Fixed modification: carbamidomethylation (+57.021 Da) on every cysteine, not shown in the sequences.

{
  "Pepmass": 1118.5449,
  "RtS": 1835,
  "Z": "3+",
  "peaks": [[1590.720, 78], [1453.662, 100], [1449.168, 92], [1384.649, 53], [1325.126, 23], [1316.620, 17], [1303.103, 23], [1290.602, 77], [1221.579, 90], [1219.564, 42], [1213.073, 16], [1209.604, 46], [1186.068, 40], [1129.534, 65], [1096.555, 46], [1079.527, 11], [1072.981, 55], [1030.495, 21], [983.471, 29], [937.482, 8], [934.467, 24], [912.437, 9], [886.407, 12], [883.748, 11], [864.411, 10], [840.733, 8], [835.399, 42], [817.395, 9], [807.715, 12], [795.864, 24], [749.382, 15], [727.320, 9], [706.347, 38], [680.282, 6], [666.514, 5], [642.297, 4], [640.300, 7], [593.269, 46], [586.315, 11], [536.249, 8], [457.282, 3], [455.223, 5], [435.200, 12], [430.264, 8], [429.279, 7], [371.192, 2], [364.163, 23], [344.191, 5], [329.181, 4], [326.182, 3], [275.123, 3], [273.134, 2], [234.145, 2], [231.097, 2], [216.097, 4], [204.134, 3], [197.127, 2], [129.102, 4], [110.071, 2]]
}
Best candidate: KSQIEYYALLSGSSVHHYAGNNVELGTACGK - 0.99
PTMs: only the fixed ones
Theoretical neutral mass: 3352.6146 Da
Mass error: -0.5 ppm
Matched intensity: 86%
Bonds covered: 21 of 30
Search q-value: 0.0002
Observed mass: 3352.613 Da
Stretches of unproven order: K1-Q3, S11-V15, G20-N22, G30-K31
What each peak is: 110.071 = imm H | 129.102 = y1-H2O | 204.134 = y2 | 216.097 = internal SQ | 275.123 = internal HH | 326.182 = b3-H2O | 329.181 = internal SQI | 344.191 = b3 | 364.163 = y3 | 371.192 = internal QIE | 429.279 = a4 | 435.200 = y4 | 457.282 = b4 | 536.249 = y5 | 586.315 = b5 | 593.269 = y6 | 706.347 = y7 | 749.382 = b6 | 795.864 = y15^2 | 817.395 = y8-H2O | 835.399 = y8 | 864.411 = y16^2 | 912.437 = b7 | 934.467 = y9 | 983.471 = b8 | 1030.495 = y10-H2O | 1072.981 = y21^2 | 1079.527 = b9-NH3 | 1096.555 = b9 | 1129.534 = y22^2 | 1186.068 = y23^2 | 1213.073 = y24-NH3^2 | 1219.564 = y12 | 1221.579 = y24^2 | 1290.602 = y13 | 1303.103 = y25^2 | 1384.649 = y26^2 | 1449.168 = y27^2 | 1453.662 = y14 | 1590.720 = y15

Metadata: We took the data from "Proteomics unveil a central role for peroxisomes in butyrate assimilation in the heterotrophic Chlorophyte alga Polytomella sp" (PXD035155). Organism of origin: Polytomella sp. SAG 198.80. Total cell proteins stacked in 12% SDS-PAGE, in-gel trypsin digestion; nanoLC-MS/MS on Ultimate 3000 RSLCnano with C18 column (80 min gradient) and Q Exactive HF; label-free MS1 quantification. Sample details: strain: SAG 198.80; material: cells; medium: HBP medium with butyrate (1 gC/L); time: exponential growth phase. Digestion enzyme: trypsin. Instrument used: Q Exactive HF.